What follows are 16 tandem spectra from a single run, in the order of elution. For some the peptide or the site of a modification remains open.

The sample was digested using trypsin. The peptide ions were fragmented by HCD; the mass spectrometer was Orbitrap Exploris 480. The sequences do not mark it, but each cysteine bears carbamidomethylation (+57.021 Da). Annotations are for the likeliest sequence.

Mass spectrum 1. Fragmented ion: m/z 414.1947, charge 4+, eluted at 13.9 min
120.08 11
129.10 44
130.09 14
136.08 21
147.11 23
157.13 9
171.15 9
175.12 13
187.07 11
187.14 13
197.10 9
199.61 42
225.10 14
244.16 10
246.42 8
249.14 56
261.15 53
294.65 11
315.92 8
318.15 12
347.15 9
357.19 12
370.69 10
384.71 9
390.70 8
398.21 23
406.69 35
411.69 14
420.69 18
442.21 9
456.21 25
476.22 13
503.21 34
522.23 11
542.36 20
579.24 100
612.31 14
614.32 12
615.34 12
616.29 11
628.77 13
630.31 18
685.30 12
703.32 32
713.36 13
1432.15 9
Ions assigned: 147.11 is y_1 | 261.15 is y_3 | 398.21 is y_4 | 199.61 is y_4²⁺ | 249.14 is y_5²⁺ | 612.31 is y_6 | 476.22 is y_9²⁺ | 503.21 is b_4 | 616.29 is b_5 | 703.32 is b_6 | 420.69 is b_7²⁺ | 456.21 is b_8²⁺ | 579.24 is b_10²⁺ | 628.77 is b_11²⁺ | 129.10 is y_1-H2O | 130.09 is y_1-NH3 | 197.10 is b_2-NH3 | 685.30 is b_6-H2O | 411.69 is b_7-H2O²⁺ | 225.10 is int SH
First choice: GRECISHAMDVHGGK
Confidence in the match: very high
Lower-ranked matches: none close

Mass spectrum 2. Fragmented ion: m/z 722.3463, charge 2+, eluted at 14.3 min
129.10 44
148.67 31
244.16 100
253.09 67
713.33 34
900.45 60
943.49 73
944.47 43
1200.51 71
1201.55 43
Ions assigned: 244.16 is y_2 | 943.49 is y_8 | 1200.51 is b_10 | 129.10 is y_1-H2O | 713.33 is precursor-H2O²⁺
First choice: ENQEPPRDYAPK
Confidence in the match: low
Lower-ranked matches: none close

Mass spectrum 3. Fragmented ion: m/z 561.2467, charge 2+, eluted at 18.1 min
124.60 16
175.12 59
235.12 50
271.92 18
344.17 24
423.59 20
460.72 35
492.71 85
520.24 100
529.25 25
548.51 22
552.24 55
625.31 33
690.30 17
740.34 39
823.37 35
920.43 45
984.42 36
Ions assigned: 175.12 is y_1 | 625.31 is y_5 | 740.34 is y_6 | 984.42 is y_8 | 492.71 is y_8²⁺ | 235.12 is b_2 | 823.37 is y_7-CH4SO | 920.43 is y_8-CH4SO | 460.72 is y_8-CH4SO²⁺ | 529.25 is precursor-CH4SO²⁺ | 552.24 is precursor-H2O²⁺
First choice: HPM(+15.99)DFATMR
Confidence in the match: very high
Lower-ranked matches: none close

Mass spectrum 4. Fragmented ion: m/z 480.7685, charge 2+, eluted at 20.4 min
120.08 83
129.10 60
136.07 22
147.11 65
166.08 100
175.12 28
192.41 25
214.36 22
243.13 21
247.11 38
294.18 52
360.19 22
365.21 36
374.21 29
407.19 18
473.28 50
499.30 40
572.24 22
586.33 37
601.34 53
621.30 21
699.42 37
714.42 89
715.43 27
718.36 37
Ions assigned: 175.12 is y_1 | 374.21 is y_4 | 473.28 is y_5 | 601.34 is y_6 | 714.42 is y_7 | 247.11 is b_2 | 360.19 is b_3
First choice: VM(+15.99)LQVAAGR
Confidence in the match: very high
Lower-ranked matches: none close

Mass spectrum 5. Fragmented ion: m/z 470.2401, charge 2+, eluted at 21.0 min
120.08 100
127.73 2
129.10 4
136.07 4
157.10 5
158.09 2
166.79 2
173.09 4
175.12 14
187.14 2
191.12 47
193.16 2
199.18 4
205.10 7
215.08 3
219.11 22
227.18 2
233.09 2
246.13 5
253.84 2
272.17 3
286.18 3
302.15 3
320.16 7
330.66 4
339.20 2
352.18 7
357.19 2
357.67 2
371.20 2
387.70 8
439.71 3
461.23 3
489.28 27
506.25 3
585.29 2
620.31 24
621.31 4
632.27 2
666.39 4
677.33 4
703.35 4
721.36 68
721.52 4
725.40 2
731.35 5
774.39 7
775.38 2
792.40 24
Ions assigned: 175.12 is y_1 | 489.28 is y_4 | 620.31 is y_5 | 721.36 is y_6 | 792.40 is y_7 | 219.11 is b_2 | 320.16 is b_3 | 158.09 is y_1-NH3 | 371.20 is y_3-NH3 | 703.35 is y_6-H2O | 352.18 is y_6-H2O²⁺ | 774.39 is y_7-H2O | 775.38 is y_7-NH3 | 387.70 is y_7-H2O²⁺ | 302.15 is b_3-H2O | 191.12 is a_2 | 461.23 is precursor-H2O²⁺ | 173.09 is int AT | 205.10 is int TM-CO | 215.08 is int TM-H2O | 233.09 is int TM | 120.08 is Imm-F
First choice: FATMTNVR
Confidence in the match: very high
Lower-ranked matches: none close

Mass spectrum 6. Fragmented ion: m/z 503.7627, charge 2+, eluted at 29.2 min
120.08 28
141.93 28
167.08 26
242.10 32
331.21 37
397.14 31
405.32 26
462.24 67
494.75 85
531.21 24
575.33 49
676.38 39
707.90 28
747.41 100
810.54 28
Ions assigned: 331.21 is y_3 | 462.24 is y_4 | 575.33 is y_5 | 676.38 is y_6 | 747.41 is y_7 | 242.10 is b_2-H2O | 494.75 is precursor-H2O²⁺
First choice: QMATLMGVR
Confidence in the match: very high
Lower-ranked matches: none close

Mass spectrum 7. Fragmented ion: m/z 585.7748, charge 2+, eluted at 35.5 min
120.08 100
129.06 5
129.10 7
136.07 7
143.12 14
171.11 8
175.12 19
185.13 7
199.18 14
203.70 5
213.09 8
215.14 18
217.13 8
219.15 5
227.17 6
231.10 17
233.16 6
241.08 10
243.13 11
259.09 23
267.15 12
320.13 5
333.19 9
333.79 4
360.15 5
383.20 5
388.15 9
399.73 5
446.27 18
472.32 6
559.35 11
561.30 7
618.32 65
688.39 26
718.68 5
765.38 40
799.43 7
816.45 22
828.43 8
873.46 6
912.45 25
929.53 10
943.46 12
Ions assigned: 175.12 is y_1 | 333.19 is y_3 | 446.27 is y_4 | 561.30 is y_5 | 618.32 is y_6 | 765.38 is y_7 | 383.20 is y_7²⁺ | 912.45 is y_8 | 259.09 is b_2 | 241.08 is b_2-H2O | 388.15 is b_3-H2O | 231.10 is a_2 | 120.08 is Imm-F
First choice: EEFFGDISAR
Confidence in the match: very high
Lower-ranked matches: none close
Looks chimeric with: ELLQESALIR, 2+, precursor 586.34. Ions: 243.13 is b_2 | 472.32 is y_4 | 559.35 is y_5 | 688.39 is y_6 | 816.45 is y_7 | 929.53 is y_8

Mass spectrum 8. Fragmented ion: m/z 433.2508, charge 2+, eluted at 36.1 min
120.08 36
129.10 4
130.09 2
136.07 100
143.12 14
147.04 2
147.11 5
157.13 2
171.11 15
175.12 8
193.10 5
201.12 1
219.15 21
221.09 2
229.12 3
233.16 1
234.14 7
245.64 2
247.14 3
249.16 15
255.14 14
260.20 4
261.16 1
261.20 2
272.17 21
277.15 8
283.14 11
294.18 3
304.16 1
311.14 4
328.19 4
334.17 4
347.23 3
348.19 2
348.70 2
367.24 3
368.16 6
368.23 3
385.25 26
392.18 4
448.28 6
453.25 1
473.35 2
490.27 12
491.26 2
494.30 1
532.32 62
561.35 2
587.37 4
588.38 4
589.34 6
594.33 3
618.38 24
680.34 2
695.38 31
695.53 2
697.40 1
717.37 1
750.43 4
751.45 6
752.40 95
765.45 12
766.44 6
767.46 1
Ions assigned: 175.12 is y_1 | 272.17 is y_2 | 385.25 is y_3 | 532.32 is y_4 | 695.38 is y_5 | 348.19 is y_5²⁺ | 752.40 is y_6 | 171.11 is b_2 | 334.17 is b_3 | 594.33 is b_5 | 255.14 is y_2-NH3 | 368.23 is y_3-NH3 | 143.12 is a_2 | 193.10 is int GY-CO | 221.09 is int GY | 233.16 is int FL-CO | 261.16 is int FL | 283.14 is int YF-CO | 311.14 is int YF | 368.16 is int GYF | 120.08 is Imm-F | 136.07 is Imm-Y
First choice: LGYFLPR
Confidence in the match: very high
Lower-ranked matches: none close

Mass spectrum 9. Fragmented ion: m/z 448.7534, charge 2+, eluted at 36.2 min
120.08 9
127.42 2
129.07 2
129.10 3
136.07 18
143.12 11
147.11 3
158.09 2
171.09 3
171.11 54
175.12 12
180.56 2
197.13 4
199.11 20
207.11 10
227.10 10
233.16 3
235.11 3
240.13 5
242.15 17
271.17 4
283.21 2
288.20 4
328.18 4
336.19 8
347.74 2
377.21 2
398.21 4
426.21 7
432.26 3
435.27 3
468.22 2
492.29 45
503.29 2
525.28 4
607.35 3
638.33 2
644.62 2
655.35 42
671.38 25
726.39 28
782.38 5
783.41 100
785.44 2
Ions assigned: 175.12 is y_1 | 288.20 is y_2 | 435.27 is y_3 | 492.29 is y_4 | 655.35 is y_5 | 328.18 is y_5²⁺ | 726.39 is y_6 | 783.41 is y_7 | 171.11 is b_2 | 242.15 is b_3 | 158.09 is y_1-NH3 | 271.17 is y_2-NH3 | 638.33 is y_5-NH3 | 143.12 is a_2 | 129.07 is int GA | 207.11 is int AY-CO | 235.11 is int AY | 120.08 is Imm-F | 136.07 is Imm-Y
First choice: LGAYGFLR
Confidence in the match: very high
Lower-ranked matches: none close

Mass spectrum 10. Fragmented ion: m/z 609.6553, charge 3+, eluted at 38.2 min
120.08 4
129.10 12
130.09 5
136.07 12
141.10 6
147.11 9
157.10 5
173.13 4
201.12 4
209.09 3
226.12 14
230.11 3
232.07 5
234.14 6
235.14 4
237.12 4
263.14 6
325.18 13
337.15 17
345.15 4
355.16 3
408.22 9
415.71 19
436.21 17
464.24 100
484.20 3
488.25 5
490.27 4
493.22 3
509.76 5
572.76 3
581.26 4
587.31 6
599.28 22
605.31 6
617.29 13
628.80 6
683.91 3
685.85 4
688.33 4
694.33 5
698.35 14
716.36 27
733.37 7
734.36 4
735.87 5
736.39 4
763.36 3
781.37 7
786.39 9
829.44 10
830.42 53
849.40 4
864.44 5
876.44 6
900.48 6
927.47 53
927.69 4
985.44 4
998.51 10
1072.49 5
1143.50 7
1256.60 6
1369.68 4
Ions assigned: 490.27 is y_4 | 605.31 is y_5 | 733.37 is y_6 | 985.44 is y_8 | 1072.49 is y_9 | 1143.50 is y_10 | 1256.60 is y_11 | 628.80 is y_11²⁺ | 1369.68 is y_12 | 735.87 is y_13²⁺ | 786.39 is y_14²⁺ | 864.44 is y_16²⁺ | 157.10 is b_2 | 129.10 is a_2
First choice: VGVTTLIASHDQDLMAR
Confidence in the match: high
Lower-ranked matches: none close

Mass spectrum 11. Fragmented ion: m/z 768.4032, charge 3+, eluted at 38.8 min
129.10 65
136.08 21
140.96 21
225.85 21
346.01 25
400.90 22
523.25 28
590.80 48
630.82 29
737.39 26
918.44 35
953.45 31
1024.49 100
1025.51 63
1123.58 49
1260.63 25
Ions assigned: 737.39 is y_6 | 953.45 is y_8 | 1024.49 is y_9 | 1123.58 is y_10 | 1260.63 is y_11 | 630.82 is y_11²⁺ | 590.80 is b_11²⁺ | 136.08 is Imm-Y
First choice: KIQVAMGDVTHVASETIQGYR
Confidence in the match: high
Lower-ranked matches: none close

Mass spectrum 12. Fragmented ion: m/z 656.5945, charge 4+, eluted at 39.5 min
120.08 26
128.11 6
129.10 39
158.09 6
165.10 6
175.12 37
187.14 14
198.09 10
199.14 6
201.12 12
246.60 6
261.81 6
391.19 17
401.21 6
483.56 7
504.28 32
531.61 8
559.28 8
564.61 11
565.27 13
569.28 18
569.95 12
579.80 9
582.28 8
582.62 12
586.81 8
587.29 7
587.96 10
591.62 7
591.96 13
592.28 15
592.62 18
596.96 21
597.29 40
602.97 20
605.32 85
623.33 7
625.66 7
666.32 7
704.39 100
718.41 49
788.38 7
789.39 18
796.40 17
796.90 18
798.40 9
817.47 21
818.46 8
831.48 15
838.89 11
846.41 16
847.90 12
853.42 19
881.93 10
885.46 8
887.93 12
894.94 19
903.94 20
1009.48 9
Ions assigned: 175.12 is y_1 | 391.19 is y_3 | 504.28 is y_4 | 605.32 is y_5 | 718.41 is y_6 | 831.48 is y_7 | 579.80 is b_11²⁺ | 789.39 is b_15²⁺ | 846.41 is b_16²⁺ | 564.61 is b_16³⁺ | 158.09 is y_1-NH3 | 887.93 is b_17-H2O²⁺ | 120.08 is Imm-F
First choice: KNVSDGIAHVHASFNNTIITITDR
Confidence in the match: high
Lower-ranked matches: none close

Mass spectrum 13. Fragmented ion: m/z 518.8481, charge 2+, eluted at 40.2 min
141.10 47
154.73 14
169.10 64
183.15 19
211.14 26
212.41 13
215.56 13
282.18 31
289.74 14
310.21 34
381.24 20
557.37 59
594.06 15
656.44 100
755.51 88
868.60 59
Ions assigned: 557.37 is y_5 | 656.44 is y_6 | 755.51 is y_7 | 868.60 is y_8 | 169.10 is b_2 | 282.18 is b_3 | 381.24 is b_4 | 141.10 is a_2 | 183.15 is int PL-CO | 211.14 is int PL | 310.21 is int PLV
First choice: APLVVVVIAR
Confidence in the match: high
Lower-ranked matches: none close

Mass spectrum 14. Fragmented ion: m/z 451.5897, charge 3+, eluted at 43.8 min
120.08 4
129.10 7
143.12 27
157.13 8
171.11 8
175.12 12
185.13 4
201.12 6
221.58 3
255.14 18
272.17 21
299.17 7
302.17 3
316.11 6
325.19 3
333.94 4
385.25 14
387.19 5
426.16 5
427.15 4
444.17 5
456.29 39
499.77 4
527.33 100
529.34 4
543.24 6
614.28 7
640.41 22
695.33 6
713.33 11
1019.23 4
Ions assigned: 175.12 is y_1 | 272.17 is y_2 | 385.25 is y_3 | 456.29 is y_4 | 527.33 is y_5 | 640.41 is y_6 | 171.11 is b_2 | 299.17 is b_3 | 614.28 is b_6 | 713.33 is b_7 | 255.14 is y_2-NH3 | 695.33 is b_7-H2O | 143.12 is a_2 | 157.13 is int IA-CO | 185.13 is int IA | 316.11 is int AED | 444.17 is int QAED
First choice: GLQAEDVIAALPR
Confidence in the match: very high
Lower-ranked matches: none close

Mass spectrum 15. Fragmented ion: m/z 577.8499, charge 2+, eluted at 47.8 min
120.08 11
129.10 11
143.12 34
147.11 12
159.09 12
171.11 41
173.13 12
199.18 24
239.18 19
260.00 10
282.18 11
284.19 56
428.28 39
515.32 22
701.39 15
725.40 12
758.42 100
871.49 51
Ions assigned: 147.11 is y_1 | 428.28 is y_4 | 515.32 is y_5 | 701.39 is y_6 | 758.42 is y_7 | 171.11 is b_2 | 284.19 is b_3 | 129.10 is y_1-H2O | 143.12 is a_2 | 282.18 is int PAL | 159.09 is Imm-W
First choice: GLLLGWSPALK
Confidence in the match: very high
Lower-ranked matches: none close

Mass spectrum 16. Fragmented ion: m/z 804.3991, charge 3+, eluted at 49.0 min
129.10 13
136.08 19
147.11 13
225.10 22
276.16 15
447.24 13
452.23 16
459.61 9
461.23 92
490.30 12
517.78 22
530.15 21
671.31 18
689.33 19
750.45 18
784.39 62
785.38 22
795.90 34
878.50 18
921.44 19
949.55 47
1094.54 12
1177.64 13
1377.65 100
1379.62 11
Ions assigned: 147.11 is y_1 | 276.16 is y_2 | 1094.54 is y_9 | 1377.65 is y_12 | 689.33 is y_12²⁺ | 225.10 is b_2 | 671.31 is b_6 | 784.39 is b_7 | 921.44 is b_8 | 461.23 is b_8²⁺ | 517.78 is b_9²⁺ | 129.10 is y_1-H2O | 452.23 is b_8-H2O²⁺
First choice: HSDAFLLHLPADVENFSELEK
Confidence in the match: high
Lower-ranked matches: none close